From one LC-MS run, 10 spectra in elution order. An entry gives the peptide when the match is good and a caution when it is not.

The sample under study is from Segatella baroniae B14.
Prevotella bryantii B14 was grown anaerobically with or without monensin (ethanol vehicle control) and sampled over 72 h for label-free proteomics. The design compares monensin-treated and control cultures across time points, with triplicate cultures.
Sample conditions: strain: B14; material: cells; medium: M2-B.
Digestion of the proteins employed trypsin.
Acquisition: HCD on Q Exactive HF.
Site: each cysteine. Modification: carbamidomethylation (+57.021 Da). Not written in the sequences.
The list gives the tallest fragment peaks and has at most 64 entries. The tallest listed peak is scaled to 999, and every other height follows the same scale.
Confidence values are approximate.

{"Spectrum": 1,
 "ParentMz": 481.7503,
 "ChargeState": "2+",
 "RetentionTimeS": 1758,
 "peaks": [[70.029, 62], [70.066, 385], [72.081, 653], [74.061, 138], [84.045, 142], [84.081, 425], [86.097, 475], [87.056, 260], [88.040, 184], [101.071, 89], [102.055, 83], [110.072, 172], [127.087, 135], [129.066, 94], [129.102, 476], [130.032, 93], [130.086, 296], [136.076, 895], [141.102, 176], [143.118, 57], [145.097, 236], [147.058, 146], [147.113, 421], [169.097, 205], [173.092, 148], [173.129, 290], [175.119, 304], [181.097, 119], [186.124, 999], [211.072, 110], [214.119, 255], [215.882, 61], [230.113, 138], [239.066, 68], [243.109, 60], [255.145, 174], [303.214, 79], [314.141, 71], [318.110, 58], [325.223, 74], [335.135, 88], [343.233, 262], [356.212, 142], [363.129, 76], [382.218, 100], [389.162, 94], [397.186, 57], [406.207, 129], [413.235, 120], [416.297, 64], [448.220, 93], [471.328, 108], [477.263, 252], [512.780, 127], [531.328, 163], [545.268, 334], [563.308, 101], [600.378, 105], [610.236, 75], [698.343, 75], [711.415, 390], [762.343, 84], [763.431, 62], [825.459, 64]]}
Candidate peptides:
1) (fo)-GNYEKPVK (confidence 75%)
Fragment matches: 147.113 is y1, 343.233 is y3, 471.328 is y4, 600.378 is y5, 763.431 is y6, 382.218 is y6 2+, 363.129 is b3, 129.102 is y1-H2O, 130.086 is y1-NH3, 325.223 is y3-H2O, 335.135 is a3, 70.066 is P immonium, 72.081 is V immonium, 84.045 is E-H2O immonium, 84.081 is K-NH3 immonium, 87.056 is N immonium, 102.055 is E immonium, 136.076 is Y immonium

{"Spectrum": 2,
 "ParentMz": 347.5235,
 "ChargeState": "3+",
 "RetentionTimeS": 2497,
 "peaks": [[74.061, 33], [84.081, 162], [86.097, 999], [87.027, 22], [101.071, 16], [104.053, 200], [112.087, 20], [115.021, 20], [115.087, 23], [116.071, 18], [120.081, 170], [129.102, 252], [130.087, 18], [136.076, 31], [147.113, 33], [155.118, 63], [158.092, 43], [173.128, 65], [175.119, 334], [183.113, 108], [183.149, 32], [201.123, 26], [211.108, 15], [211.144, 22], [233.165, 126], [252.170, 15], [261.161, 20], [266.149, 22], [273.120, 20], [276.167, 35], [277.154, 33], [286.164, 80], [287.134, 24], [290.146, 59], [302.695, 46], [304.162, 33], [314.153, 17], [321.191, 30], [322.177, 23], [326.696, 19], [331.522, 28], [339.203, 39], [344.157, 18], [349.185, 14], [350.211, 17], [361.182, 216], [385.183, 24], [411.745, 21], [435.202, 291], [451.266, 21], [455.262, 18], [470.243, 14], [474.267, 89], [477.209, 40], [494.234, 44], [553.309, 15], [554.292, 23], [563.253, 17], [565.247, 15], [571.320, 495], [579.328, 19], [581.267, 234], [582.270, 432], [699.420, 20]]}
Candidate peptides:
1) MN(-nh3)IKPLADR (confidence 75%)
Fragment matches: 175.119 is y1, 290.146 is y2, 361.182 is y3, 474.267 is y4, 571.320 is y5, 286.164 is y5 2+, 699.420 is y6, 350.211 is y6 2+, 455.262 is y8 2+, 470.243 is b4, 158.092 is y1-NH3, 273.120 is y2-NH3, 344.157 is y3-NH3, 553.309 is y5-H2O, 554.292 is y5-NH3, 314.153 is a3, 183.113 is N(-nh3)I-CO internal, 183.149 is PL-CO internal, 211.108 is N(-nh3)I internal, 211.144 is PL internal, 339.203 is N(-nh3)IK internal, 84.081 is K-NH3 immonium, 86.097 is L/I immonium, 104.053 is M immonium, 112.087 is R-NH3 immonium

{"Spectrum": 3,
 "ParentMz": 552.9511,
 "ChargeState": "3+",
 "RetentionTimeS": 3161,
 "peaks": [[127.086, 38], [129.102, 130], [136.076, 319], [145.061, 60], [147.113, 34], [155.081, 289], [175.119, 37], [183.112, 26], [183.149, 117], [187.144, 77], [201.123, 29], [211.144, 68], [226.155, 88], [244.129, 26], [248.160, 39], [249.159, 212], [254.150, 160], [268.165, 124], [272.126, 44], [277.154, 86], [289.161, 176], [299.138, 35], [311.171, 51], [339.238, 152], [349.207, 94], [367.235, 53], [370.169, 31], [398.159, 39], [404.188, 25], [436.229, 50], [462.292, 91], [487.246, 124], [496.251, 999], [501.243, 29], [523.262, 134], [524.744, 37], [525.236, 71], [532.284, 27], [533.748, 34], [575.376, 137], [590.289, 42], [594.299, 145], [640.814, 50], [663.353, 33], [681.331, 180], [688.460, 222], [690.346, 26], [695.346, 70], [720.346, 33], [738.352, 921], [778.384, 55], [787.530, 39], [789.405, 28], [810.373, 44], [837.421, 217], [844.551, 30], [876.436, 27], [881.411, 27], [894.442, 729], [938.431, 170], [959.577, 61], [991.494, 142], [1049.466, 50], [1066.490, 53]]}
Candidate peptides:
1) LYVTLQGADYKDNR isolated at M+1 (confidence 99%)
Fragment matches: 175.119 is y1, 289.161 is y2, 404.188 is y3, 532.284 is y4, 695.346 is y5, 810.373 is y6, 881.411 is y7, 938.431 is y8, 1066.490 is y9, 533.748 is y9 2+, 590.289 is y10 2+, 640.814 is y11 2+, 690.346 is y12 2+, 277.154 is b2, 1049.466 is y9-NH3, 524.744 is y9-H2O 2+, 525.236 is y9-NH3 2+, 249.159 is a2, 136.076 is Y immonium

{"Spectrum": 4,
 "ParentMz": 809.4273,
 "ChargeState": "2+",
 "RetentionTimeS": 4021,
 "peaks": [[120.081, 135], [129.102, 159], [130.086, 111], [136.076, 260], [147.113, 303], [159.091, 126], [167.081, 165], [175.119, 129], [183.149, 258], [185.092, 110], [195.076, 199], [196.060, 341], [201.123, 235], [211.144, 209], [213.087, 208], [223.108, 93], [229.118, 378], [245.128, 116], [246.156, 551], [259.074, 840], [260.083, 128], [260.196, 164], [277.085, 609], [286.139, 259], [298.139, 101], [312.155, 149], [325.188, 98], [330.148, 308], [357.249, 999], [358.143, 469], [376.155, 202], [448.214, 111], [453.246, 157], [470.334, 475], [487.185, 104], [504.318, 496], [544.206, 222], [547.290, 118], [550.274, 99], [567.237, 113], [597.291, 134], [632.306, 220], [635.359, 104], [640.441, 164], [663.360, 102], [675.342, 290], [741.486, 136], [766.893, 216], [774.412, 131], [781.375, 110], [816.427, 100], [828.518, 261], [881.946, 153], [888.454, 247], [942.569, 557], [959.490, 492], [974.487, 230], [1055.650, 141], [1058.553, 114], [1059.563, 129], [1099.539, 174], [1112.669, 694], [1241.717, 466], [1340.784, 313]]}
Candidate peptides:
1) EM(ox)VEGLNSTGILPIK isolated at M+1 (confidence 99%)
Fragment matches: 147.113 is y1, 260.196 is y2, 357.249 is y3, 470.334 is y4, 640.441 is y6, 741.486 is y7, 828.518 is y8, 942.569 is y9, 1055.650 is y10, 1112.669 is y11, 1241.717 is y12, 1340.784 is y13, 277.085 is b2, 376.155 is b3, 129.102 is y1-H2O, 130.086 is y1-NH3, 213.087 is b2-CH4SO, 259.074 is b2-H2O, 312.155 is b3-CH4SO, 358.143 is b3-H2O, 487.185 is b4-H2O, 544.206 is b5-H2O, 183.149 is LP-CO internal, 201.123 is VE-CO internal, 211.144 is LP internal, 229.118 is VE internal, 286.139 is VEG internal

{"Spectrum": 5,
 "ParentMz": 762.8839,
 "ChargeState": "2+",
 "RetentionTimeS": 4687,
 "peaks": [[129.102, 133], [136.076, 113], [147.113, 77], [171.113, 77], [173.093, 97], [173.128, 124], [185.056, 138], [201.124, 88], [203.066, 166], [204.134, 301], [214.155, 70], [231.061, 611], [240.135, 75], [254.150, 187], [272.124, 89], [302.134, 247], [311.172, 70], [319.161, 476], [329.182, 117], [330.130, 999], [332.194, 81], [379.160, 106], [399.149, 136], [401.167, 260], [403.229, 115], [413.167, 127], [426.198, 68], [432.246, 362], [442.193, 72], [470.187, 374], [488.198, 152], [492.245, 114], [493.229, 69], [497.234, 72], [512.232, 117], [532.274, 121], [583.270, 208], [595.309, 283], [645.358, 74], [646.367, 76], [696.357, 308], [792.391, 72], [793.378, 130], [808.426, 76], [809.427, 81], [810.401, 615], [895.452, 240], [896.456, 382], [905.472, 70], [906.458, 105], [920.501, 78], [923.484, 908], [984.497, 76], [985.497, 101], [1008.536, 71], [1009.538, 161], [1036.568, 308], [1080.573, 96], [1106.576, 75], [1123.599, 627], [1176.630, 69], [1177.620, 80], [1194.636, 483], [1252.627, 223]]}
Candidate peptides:
1) DDVASILNTYIDGK isolated at M+1 (confidence 99%)
Fragment matches: 147.113 is y1, 204.134 is y2, 319.161 is y3, 432.246 is y4, 595.309 is y5, 696.357 is y6, 810.401 is y7, 923.484 is y8, 1036.568 is y9, 1123.599 is y10, 1194.636 is y11, 231.061 is b2, 330.130 is b3, 401.167 is b4, 488.198 is b5, 129.102 is y1-H2O, 792.391 is y7-H2O, 793.378 is y7-NH3, 905.472 is y8-H2O, 906.458 is y8-NH3, 1106.576 is y10-NH3, 1176.630 is y11-H2O, 1177.620 is y11-NH3, 470.187 is b5-H2O, 583.270 is b6-H2O, 203.066 is a2, 302.134 is a3, 171.113 is VA internal, 173.128 is SI-CO internal, 201.124 is SI internal, 311.172 is LNT-H2O internal, 329.182 is LNT internal, 379.160 is NTY internal, 492.245 is LNTY internal, 493.229 is TYID internal, 136.076 is Y immonium

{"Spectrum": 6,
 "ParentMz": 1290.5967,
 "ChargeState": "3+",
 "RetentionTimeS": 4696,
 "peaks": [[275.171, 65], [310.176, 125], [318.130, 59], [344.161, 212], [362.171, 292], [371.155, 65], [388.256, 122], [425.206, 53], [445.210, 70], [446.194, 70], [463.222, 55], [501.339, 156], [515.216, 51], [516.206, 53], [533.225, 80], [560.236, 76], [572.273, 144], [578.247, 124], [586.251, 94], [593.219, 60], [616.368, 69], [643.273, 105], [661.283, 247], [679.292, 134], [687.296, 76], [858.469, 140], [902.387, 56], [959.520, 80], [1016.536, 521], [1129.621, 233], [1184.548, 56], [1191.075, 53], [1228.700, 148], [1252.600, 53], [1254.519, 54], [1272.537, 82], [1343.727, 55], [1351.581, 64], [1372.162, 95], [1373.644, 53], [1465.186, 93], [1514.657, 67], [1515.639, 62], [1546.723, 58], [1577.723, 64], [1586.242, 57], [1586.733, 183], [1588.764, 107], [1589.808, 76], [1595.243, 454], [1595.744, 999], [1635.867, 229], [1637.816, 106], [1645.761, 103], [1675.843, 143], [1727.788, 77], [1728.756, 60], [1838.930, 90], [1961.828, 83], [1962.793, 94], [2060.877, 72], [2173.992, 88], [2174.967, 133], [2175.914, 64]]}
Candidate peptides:
1) TDTPYTPYWNFTSGFNHYSGSTDVIGTGNADIIQK isolated at M+2 (confidence 99%)
Fragment matches: 275.171 is y2, 388.256 is y3, 501.339 is y4, 616.368 is y5, 858.469 is y8, 959.520 is y9, 1016.536 is y10, 1129.621 is y11, 1228.700 is y12, 1343.727 is y13, 1675.843 is y17, 1838.930 is y18, 1191.075 is y23 2+, 1372.162 is y26 2+, 1465.186 is y27 2+, 1546.723 is y28 2+, 1595.243 is y29 2+, 1645.761 is y30 2+, 318.130 is b3, 578.247 is b5, 679.292 is b6, 1586.242 is y29-H2O 2+, 1586.733 is y29-NH3 2+, 560.236 is b5-H2O, 661.283 is b6-H2O, 2175.914 is b18-NH3, 1254.519 is b22-NH3 2+, 344.161 is TPY-H2O internal, 362.171 is TPY internal, 463.222 is TPYT internal, 1595.744 is y29 2+ iso1

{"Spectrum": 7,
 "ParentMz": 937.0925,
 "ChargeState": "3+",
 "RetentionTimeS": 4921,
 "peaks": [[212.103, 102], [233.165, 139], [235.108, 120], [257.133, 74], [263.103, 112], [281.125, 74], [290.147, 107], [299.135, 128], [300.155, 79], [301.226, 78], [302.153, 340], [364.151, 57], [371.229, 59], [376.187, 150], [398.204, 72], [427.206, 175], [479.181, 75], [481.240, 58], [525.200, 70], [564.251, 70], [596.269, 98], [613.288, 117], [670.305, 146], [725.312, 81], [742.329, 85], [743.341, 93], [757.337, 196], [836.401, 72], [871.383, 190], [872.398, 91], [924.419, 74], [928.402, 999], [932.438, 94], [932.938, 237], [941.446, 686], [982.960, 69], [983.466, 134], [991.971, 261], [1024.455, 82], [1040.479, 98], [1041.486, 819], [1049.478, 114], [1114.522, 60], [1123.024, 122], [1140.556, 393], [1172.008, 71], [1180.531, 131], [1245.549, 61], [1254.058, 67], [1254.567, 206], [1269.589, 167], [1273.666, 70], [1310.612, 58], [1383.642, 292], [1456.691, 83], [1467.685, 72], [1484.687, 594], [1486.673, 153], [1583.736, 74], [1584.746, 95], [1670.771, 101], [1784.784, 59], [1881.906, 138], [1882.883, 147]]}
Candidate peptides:
1) GMLFDFDTPNSVTNEVLGNSGWHDR isolated at M+1 (confidence 99%)
Fragment matches: 290.147 is y2, 427.206 is y3, 613.288 is y4, 670.305 is y5, 757.337 is y6, 871.383 is y7, 928.402 is y8, 1041.486 is y9, 1140.556 is y10, 1269.589 is y11, 1383.642 is y12, 1484.687 is y13, 1670.771 is y15, 1881.906 is y17, 941.446 is y17 2+, 991.971 is y18 2+, 1049.478 is y19 2+, 1123.024 is y20 2+, 1180.531 is y21 2+, 1254.058 is y22 2+, 1310.612 is y23 2+, 302.153 is b3, 564.251 is b5, 1024.455 is b9, 932.438 is y17-H2O 2+, 932.938 is y17-NH3 2+, 982.960 is y18-H2O 2+, 983.466 is y18-NH3 2+, 1040.479 is y19-H2O 2+, 1172.008 is y21-NH3 2+, 1245.549 is y22-NH3 2+, 212.103 is PN internal, 235.108 is FD-CO internal, 263.103 is FD internal, 281.125 is PNS-H2O internal, 299.135 is PNS internal, 364.151 is FDT internal, 376.187 is LFD internal, 398.204 is PNSV internal, 479.181 is DFDT internal, 525.200 is FDFD internal, 1254.567 is y22 2+ iso1

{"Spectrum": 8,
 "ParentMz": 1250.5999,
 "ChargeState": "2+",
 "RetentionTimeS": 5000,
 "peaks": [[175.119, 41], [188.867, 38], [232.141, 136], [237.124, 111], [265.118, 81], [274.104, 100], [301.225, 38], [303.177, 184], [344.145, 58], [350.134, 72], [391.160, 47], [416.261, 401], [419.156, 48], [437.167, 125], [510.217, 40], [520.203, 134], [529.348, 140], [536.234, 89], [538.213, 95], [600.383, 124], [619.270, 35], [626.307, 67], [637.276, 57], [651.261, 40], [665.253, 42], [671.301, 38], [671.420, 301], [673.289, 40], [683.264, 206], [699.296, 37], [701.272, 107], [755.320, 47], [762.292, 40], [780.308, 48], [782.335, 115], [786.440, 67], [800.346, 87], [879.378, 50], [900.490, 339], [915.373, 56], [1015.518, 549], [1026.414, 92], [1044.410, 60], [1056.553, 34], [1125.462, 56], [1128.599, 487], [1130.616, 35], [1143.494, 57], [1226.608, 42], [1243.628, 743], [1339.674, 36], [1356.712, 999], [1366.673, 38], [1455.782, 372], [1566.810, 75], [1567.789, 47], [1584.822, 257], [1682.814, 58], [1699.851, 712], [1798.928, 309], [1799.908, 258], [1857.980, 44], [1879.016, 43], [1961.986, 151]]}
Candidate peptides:
1) TYSGEYVDEVLDIDNDAAILAGR isolated at M+1 (confidence 99%)
Fragment matches: 175.119 is y1, 232.141 is y2, 303.177 is y3, 416.261 is y4, 529.348 is y5, 600.383 is y6, 671.420 is y7, 786.440 is y8, 900.490 is y9, 1015.518 is y10, 1128.599 is y11, 1243.628 is y12, 1356.712 is y13, 1455.782 is y14, 1584.822 is y15, 1699.851 is y16, 1798.928 is y17, 1961.986 is y18, 265.118 is b2, 538.213 is b5, 701.272 is b6, 800.346 is b7, 915.373 is b8, 1044.410 is b9, 1143.494 is b10, 1226.608 is y12-NH3, 1339.674 is y13-NH3, 1566.810 is y15-H2O, 1567.789 is y15-NH3, 1682.814 is y16-NH3, 391.160 is b4-H2O, 520.203 is b5-H2O, 683.264 is b6-H2O, 782.335 is b7-H2O, 1026.414 is b9-H2O, 237.124 is a2, 510.217 is a5, 274.104 is SGE internal, 344.145 is VDE internal, 350.134 is GEY internal, 437.167 is YSGE internal

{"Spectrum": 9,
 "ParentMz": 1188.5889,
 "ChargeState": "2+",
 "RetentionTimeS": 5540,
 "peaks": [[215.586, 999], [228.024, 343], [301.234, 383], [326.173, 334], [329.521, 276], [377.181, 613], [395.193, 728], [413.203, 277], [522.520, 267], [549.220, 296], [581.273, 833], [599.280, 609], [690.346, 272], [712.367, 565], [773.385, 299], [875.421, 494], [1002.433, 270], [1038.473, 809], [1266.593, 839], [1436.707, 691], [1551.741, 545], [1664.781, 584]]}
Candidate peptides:
1) (fo)-VPTSWILDGIEVYNAGGENVSK (confidence 40%)
Fragment matches: 690.346 is y7, 875.421 is y9, 1038.473 is y10, 1266.593 is y12, 1436.707 is y14, 1551.741 is y15, 1664.781 is y16, 326.173 is b3, 413.203 is b4, 599.280 is b5, 712.367 is b6, 395.193 is b4-H2O, 581.273 is b5-H2O, 377.181 is VYN internal

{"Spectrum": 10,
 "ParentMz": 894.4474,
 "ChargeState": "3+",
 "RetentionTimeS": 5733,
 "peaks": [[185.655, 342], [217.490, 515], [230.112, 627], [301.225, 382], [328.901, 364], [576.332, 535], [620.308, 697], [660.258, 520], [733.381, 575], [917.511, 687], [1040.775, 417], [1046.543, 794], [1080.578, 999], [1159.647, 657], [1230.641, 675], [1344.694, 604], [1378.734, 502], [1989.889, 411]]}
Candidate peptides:
1) TQEWDTQINSVNAIYALLLDNMK isolated at M+1 (confidence 85%)
Fragment matches: 620.308 is y5, 733.381 is y6, 917.511 is y8, 1080.578 is y9, 1378.734 is y12, 230.112 is b2, 660.258 is b5